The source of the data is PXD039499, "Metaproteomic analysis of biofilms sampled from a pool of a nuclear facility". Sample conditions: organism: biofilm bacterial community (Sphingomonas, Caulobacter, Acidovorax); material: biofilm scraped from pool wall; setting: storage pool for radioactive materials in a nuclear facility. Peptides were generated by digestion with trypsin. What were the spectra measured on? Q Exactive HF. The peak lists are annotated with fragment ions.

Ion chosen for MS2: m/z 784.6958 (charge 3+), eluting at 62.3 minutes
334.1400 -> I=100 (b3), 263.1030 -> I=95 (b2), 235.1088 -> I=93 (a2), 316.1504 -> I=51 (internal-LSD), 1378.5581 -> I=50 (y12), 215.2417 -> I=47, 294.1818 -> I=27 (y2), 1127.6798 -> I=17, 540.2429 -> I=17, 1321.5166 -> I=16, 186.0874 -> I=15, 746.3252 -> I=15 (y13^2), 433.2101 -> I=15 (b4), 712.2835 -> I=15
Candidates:
  DFAVLSDILGDEDHLGDMDFK: good
Mods: none | Molecular formula: C103H154N24O37S | Error: +1.2 ppm | Backbone bonds with an ion: 6 of 20 | Observed mass: 2351.066 Da